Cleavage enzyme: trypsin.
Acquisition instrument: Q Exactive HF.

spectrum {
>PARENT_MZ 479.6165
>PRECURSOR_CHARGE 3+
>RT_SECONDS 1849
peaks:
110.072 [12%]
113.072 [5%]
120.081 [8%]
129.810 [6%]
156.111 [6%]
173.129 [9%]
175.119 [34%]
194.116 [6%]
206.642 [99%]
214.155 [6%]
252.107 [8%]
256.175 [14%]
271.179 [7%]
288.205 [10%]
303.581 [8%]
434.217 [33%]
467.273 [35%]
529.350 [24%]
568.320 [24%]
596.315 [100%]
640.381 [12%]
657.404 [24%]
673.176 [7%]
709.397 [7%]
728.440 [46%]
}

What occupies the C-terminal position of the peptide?
R, arginine.

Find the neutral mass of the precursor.
1435.828 Da, i.e. (m/z − 1.00728) × 3.

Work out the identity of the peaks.
m/z 120.081: b2-NH3++
m/z 175.119: y1
m/z 256.175: b2
m/z 271.179: y2-NH3
m/z 288.205: y2
m/z 467.273: b4
m/z 529.350: y4
m/z 568.320: a5
m/z 596.315: b5
m/z 640.381: y5-NH3
m/z 657.404: y5
m/z 709.397: b6
m/z 728.440: y6

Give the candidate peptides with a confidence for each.
RVPNELAQQIIR
Est. probability: 0.99
Alternatives: none

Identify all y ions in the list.
y1, y2, y4, y5 and y6.

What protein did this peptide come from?
Elongation factor 2 (fusA, P61877), residues 699 to 710.